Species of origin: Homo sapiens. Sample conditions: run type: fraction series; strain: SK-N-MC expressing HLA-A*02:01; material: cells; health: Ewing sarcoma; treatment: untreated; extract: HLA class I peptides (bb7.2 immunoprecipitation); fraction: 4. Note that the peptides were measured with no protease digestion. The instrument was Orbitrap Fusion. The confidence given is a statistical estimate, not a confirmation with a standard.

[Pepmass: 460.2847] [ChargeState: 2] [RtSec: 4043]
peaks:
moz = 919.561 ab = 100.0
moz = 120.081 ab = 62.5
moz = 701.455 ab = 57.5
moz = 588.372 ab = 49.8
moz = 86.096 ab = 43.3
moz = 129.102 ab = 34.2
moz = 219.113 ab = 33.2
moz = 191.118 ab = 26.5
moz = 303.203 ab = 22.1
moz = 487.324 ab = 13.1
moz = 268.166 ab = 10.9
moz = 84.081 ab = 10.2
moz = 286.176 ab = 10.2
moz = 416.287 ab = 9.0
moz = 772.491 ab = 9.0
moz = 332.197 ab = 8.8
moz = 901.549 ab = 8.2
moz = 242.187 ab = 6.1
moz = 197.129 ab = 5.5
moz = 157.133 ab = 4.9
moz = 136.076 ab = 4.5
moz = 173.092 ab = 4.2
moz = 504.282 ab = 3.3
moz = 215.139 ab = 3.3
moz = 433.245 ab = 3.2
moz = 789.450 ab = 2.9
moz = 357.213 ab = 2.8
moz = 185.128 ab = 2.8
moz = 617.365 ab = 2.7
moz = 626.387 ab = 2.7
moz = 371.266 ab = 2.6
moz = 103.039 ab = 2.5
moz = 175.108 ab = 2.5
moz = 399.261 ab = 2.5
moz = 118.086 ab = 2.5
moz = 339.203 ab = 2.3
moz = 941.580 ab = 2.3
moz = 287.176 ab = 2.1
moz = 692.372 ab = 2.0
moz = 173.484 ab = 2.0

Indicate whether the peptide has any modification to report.
The answer is no.

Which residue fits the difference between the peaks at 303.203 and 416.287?
A gap of 113.084 fits leucine or isoleucine (L/I), residue mass 113.084.

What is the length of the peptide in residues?
9 amino acid residues.

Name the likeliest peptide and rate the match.
FAITAIKGV, 99%

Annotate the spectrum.
84.08 K-NH3 immonium
86.10 L/I immonium
118.09 y1
120.08 F immonium
157.13 internal AI-CO
173.09 internal TA
175.11 y2
185.13 internal AI
191.12 a2
197.13 internal IT-H2O
215.14 internal IT
219.11 b2
242.19 internal IK
286.18 y3-NH3
303.20 y3
332.20 b3
357.21 internal AITA
399.26 y4-NH3
416.29 y4
433.25 b4
487.32 y5
504.28 b5
588.37 y6
617.37 b6
701.46 y7
772.49 y8
919.56 parent

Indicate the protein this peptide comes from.
Small ribosomal subunit protein uS13 (RPS18, P62269), residues 28 to 36.

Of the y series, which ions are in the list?
y1, y2, y3, y4, y5, y6, y7 and y8.

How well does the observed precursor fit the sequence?
m/z calculated: 460.2842. Resulting error: +1.1 ppm.